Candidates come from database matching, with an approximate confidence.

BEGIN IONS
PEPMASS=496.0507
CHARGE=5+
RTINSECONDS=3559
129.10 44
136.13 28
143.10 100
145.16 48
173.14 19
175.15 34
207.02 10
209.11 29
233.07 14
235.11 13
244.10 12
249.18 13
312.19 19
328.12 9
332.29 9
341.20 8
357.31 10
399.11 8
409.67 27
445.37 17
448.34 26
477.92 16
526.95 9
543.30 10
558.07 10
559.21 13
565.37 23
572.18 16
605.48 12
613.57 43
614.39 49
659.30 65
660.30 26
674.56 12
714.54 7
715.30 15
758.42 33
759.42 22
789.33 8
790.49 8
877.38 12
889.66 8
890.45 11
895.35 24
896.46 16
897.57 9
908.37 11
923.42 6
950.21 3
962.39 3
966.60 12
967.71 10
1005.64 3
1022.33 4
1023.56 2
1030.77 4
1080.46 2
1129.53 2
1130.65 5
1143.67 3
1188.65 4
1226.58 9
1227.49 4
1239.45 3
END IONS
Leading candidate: GLTALDKDSFSDPYAHVSFLHR 99%
PTMs: none
Chemical formula: C112H166N30O34
Neutral mass: 2475.217 Da
Fragment annotation:
imm(Y): 136.13
a2: 143.10
y1: 175.15
a3: 244.10
y2: 312.19
a6: 543.30
b11-H2O++: 559.21
y9++: 565.37
y4: 572.18
y5: 659.30
y5 M+1: 660.30
b13++ or y17+++: 674.56
y12++: 715.30
y6: 758.42
y7-H2O: 877.38
y15++: 889.66
y7: 895.35
y7 M+1: 896.46
y8: 966.60
y9: 1129.53
y10: 1226.58
y10 M+1: 1227.49

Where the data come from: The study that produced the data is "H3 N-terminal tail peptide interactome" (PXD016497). This sample is of Xenopus laevis origin. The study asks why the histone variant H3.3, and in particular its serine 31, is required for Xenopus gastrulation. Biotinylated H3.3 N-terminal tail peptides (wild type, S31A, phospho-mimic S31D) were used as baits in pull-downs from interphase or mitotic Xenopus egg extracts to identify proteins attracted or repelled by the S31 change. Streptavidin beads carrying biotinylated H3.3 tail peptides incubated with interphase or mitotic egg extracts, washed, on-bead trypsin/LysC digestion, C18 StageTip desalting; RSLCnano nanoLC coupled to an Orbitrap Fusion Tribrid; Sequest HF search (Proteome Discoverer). Experimental condition: material: egg extract; extract: biotinylated H3.3 N-terminal tail peptide pull-down, streptavidin beads. Protease used: trypsin. The technique used to fragment the peptides was HCD. Low-resolution MS/MS; allow 0.5 m/z on fragment masses.